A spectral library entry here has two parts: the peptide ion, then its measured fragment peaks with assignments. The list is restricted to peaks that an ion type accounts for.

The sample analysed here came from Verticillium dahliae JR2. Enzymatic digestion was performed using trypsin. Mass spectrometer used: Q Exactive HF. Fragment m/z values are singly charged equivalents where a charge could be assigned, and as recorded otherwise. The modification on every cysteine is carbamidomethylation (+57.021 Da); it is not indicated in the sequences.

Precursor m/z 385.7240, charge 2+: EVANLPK
m_z = 70.066 | I = 123 | label = imm P
m_z = 72.082 | I = 259 | label = imm V
m_z = 84.045 | I = 94 | label = imm E-18
m_z = 84.082 | I = 106 | label = imm K-17
m_z = 86.097 | I = 147 | label = imm L/I
m_z = 87.056 | I = 13 | label = imm N
m_z = 102.055 | I = 61 | label = a1
m_z = 129.103 | I = 113 | label = y1-18
m_z = 130.087 | I = 37 | label = y1-17
m_z = 147.113 | I = 141 | label = y1
m_z = 158.093 | I = 32 | label = internal AN-28
m_z = 186.088 | I = 261 | label = internal AN
m_z = 200.139 | I = 26 | label = internal NL-28
m_z = 201.124 | I = 334 | label = a2
m_z = 211.108 | I = 101 | label = b2-18
m_z = 211.145 | I = 33 | label = internal LP
m_z = 226.156 | I = 126 | label = y2-18
m_z = 228.135 | I = 14 | label = internal NL
m_z = 229.118 | I = 17 | label = b2
m_z = 244.166 | I = 999 | label = y2
m_z = 263.156 | I = 37 | label = y5-17^2+
m_z = 282.144 | I = 69 | label = b3-18
m_z = 285.157 | I = 27 | label = internal VAN
m_z = 299.172 | I = 66 | label = internal ANL
m_z = 357.251 | I = 216 | label = y3
m_z = 396.188 | I = 36 | label = b4-18
m_z = 454.265 | I = 102 | label = y4-17
m_z = 471.295 | I = 128 | label = y4
m_z = 509.274 | I = 34 | label = b5-18
m_z = 525.305 | I = 168 | label = y5-17
m_z = 542.331 | I = 386 | label = y5
Assignment confidence: 0.98

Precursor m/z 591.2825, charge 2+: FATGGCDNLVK
m_z = 84.082 | I = 108 | label = imm K-17
m_z = 86.097 | I = 147 | label = imm L/I
m_z = 120.081 | I = 999 | label = imm F
m_z = 129.103 | I = 193 | label = y1-18
m_z = 130.087 | I = 142 | label = y1-17
m_z = 147.113 | I = 206 | label = y1
m_z = 155.081 | I = 33 | label = internal AT-18
m_z = 159.077 | I = 97 | label = internal TG
m_z = 173.093 | I = 43 | label = internal AT
m_z = 191.119 | I = 522 | label = a2
m_z = 200.140 | I = 273 | label = internal NL-28
m_z = 219.113 | I = 386 | label = b2
m_z = 228.135 | I = 303 | label = internal NL
m_z = 246.183 | I = 83 | label = y2
m_z = 320.164 | I = 23 | label = b3
m_z = 473.312 | I = 44 | label = y4
m_z = 473.726 | I = 27 | label = y9-17^2+
m_z = 482.234 | I = 35 | label = y9^2+
m_z = 508.748 | I = 81 | label = y10-18^2+
m_z = 582.288 | I = 29 | label = precursor-18^2+
m_z = 588.338 | I = 84 | label = y5
m_z = 748.376 | I = 42 | label = y6
m_z = 805.391 | I = 133 | label = y7
m_z = 862.411 | I = 500 | label = y8
m_z = 963.458 | I = 426 | label = y9
m_z = 1034.494 | I = 45 | label = y10
Assignment confidence: 0.99